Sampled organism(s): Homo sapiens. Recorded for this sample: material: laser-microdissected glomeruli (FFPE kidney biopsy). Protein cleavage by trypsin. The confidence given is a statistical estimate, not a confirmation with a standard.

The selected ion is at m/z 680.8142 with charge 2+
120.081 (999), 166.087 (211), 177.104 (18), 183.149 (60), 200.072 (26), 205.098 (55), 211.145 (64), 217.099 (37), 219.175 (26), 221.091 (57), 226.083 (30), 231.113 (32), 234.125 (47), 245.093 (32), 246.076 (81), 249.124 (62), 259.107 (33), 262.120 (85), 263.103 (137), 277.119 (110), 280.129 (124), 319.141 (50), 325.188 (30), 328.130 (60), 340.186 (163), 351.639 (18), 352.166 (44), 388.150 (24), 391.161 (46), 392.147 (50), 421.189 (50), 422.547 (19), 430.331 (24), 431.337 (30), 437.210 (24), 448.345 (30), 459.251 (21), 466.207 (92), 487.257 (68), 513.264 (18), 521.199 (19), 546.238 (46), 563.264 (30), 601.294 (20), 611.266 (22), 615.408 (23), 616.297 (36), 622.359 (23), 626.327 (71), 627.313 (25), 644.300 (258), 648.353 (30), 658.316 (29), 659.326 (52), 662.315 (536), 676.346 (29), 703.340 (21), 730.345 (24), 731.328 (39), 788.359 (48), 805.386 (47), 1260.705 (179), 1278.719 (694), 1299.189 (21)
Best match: FGFNPLEFENF (99%)
Mods: none
Precursor error: +0.2 ppm
Matched intensity: 46%
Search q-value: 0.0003
Protein's organism: Homo sapiens
Termini: one end was not made by the enzyme
Order not fixed by the main ion series: F1-G2, F8-E9
Fragment annotation:
imm(F)	120.08
y(1)	166.09
a(2)	177.10
b(2)	205.10
y(2)-18	262.12
y(2)-17	263.10
y(2)	280.13
internal GFN	319.14
internal NPL	325.19
internal PLE	340.19
b(3)	352.17
y(3)-18	391.16
y(3)-17	392.15
b(4)	466.21
internal PLEF	487.26
b(5)-17	546.24
b(5)	563.26
internal PLEFE	616.30
a(6)	648.35
b(6)-17	659.33
b(6)	676.35
internal PLEFEN	730.35
b(7)-17	788.36
b(7)	805.39